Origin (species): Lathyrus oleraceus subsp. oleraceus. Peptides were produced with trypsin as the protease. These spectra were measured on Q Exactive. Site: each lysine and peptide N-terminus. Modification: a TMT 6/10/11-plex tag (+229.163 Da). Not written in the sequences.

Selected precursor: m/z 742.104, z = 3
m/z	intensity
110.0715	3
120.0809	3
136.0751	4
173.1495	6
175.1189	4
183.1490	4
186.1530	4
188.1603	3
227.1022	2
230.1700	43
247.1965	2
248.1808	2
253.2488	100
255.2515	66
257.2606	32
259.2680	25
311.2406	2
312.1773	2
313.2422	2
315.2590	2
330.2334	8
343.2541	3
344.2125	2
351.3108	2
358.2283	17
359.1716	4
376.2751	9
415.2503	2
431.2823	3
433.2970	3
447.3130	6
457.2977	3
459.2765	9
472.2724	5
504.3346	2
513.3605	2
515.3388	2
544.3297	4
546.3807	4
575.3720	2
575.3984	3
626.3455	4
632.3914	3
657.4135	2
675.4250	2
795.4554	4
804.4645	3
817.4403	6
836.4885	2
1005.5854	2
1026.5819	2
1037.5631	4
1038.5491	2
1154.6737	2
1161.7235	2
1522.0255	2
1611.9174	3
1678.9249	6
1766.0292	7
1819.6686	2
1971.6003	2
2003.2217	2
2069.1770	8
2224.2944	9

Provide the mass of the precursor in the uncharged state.
Using (m/z − 1.00728) × 3, the mass is 2223.290 Da.

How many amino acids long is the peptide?
The peptide has 13 residues.

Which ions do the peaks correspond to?
imm. F = 120.08, cleaved tag = 230.17, a1 = 330.23, b1 = 358.23, y1 = 376.28, a2 = 431.28, y2 = 447.31, b2 = 459.28, y3 = 546.38, y4-H2O = 657.41, y4 = 675.43, y5 = 804.46, b5 = 817.44, y6 = 1161.72, b10 = 1678.92, y11 = 1766.03, precursor = 2224.29

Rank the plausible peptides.
QTPFNVFKEEVAK
Conf.: secure

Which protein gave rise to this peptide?
ubiquitinyl hydrolase 1 (KIW84_020771, A0A9D4Y5Y5, Pisum sativum), residues 637 to 649 (not unique: other genes encoding it, 1).

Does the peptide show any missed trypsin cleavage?
Missed cleavage count: 1; located after K8.